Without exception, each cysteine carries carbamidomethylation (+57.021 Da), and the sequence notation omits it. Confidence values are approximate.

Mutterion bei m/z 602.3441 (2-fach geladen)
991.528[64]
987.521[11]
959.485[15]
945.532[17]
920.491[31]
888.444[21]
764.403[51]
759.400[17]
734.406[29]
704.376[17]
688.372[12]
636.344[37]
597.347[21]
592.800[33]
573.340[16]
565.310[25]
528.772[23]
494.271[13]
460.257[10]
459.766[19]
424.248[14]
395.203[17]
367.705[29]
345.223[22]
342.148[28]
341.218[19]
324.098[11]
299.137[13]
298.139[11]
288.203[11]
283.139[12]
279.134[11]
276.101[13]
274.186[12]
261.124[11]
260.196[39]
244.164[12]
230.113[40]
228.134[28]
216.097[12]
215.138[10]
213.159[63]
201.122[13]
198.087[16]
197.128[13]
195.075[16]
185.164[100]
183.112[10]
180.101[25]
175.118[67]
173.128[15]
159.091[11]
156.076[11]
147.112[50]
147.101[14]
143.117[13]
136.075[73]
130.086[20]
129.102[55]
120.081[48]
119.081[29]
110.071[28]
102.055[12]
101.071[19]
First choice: LVAGVQAAVYGR (confidence 99%)
Theoretical neutral mass: 1202.6772 Da | Mass error: -2.9 ppm | Backbone bonds with an ion: 9 of 11 | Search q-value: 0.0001 | Observed mass: 1202.674 Da
Assignments:
- y1, 175.118
- y3, 395.203
- y4, 494.271
- y5, 565.310
- y6, 636.344
- y7, 764.403
- y9, 920.491
- y10, 991.528
- b2, 213.159
- b4, 341.218
- a2, 185.164
- internal VAG, 228.134
- Q immonium, 101.071
- Y immonium, 136.075

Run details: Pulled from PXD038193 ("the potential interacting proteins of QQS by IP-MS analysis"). Sample from Arabidopsis thaliana. Sample conditions: material: anthers; time: flower stage 12-15; genotype: QQS overexpression (35S:QQS-GFP); extract: anti-GFP immunoprecipitation. The digestion used trypsin. The fragmentation method was HCD, and the measurements were made on LTQ.